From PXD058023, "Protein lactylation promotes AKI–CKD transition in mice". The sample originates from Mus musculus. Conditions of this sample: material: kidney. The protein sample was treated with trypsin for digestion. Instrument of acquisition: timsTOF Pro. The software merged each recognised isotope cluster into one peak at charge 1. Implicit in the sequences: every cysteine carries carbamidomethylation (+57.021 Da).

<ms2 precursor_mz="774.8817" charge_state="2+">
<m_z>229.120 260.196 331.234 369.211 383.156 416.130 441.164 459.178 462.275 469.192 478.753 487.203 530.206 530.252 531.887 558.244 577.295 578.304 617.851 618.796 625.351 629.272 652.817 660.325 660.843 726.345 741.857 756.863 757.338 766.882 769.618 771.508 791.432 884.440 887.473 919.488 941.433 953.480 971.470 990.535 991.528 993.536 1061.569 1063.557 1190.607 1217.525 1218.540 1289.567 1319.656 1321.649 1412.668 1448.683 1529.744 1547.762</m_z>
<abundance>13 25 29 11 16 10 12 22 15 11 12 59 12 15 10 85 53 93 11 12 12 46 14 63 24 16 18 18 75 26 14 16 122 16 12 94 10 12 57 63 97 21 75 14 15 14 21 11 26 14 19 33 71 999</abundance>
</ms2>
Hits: {"VEEEAAQK[Lactyl]NM[Oxidation]ALK": "70%"}
Precursor neutral mass: 1547.749 Da
Fragment ions: 229.120 = b2; 260.196 = y2; 331.234 = y3; 469.192 = b4-H2O; 487.203 = b4; 558.244 = b5; 629.272 = b6; 757.338 = b7; 991.528 = y8; 1218.540 = b10; 1289.567 = b11